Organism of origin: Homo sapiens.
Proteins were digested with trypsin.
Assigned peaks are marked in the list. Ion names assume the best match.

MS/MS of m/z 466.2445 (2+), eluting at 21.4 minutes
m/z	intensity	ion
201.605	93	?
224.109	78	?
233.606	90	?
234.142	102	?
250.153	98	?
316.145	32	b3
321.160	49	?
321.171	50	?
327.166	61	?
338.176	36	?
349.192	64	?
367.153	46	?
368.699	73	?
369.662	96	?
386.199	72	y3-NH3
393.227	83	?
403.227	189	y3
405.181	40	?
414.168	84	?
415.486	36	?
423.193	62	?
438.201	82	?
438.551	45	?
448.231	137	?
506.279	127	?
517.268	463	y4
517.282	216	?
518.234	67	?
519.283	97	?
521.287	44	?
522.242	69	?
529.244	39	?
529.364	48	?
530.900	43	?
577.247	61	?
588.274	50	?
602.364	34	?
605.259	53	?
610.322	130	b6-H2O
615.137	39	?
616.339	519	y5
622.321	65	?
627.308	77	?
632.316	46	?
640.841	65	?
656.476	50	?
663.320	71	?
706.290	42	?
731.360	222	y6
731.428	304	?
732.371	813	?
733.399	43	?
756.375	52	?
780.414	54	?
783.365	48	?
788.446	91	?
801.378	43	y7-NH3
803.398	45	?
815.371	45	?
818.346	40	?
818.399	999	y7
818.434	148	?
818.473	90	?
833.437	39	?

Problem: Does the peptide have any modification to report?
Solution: No, none to report.

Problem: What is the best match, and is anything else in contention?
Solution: LSDVNVER
Confidence: secure, 99%

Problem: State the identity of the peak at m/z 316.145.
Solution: mz=316.145; ion=b3; description=the first 3 residues (LSD), charge 1+

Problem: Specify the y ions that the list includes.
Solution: y3, y4, y5, y6 and y7.